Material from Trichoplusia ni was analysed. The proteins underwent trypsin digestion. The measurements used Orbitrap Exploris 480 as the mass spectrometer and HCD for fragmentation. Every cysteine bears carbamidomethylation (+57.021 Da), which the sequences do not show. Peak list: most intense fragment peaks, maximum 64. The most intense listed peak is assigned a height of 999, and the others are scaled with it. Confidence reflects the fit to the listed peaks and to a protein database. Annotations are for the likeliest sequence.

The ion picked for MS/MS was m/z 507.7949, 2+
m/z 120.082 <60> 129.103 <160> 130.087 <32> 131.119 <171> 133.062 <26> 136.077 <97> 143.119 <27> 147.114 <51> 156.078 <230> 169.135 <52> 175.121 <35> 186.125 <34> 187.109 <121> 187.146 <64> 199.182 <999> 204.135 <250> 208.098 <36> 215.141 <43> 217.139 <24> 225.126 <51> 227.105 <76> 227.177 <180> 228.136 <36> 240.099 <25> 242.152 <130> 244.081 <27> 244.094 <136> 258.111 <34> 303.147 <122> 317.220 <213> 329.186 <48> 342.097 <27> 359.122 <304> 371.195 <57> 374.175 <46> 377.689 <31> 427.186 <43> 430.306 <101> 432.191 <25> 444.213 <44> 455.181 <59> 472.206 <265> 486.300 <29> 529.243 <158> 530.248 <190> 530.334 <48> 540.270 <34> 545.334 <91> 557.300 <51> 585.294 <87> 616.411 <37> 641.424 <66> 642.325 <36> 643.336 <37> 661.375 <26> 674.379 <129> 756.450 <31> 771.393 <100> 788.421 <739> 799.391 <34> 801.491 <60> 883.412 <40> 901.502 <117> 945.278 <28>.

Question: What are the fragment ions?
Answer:
147.114: y1
204.135: y2
317.220: y3
430.306: y4
545.334: y5
674.379: y6
788.421: y7
901.502: y8
227.177: b2
585.294: b5
129.103: y1-H2O
130.087: y1-NH3
186.125: y2-H2O
187.109: y2-NH3
771.393: y7-NH3
199.182: a2
557.300: a5
228.136: internal IN
244.094: internal NE
359.122: internal NED
472.206: internal INED

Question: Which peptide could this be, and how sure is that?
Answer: LINEDLLGK 99%

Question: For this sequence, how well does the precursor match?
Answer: Calculated m/z: 507.7951; error: -0.5 ppm.

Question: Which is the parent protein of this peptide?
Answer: Ankyrin-1-like isoform X1 (LOC113497879, A0A7E5VYS0), residues 1548 to 1556.

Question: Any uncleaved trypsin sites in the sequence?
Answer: No missed cleavages.

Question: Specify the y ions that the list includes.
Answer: y1, y2, y3, y4, y5, y6, y7 and y8.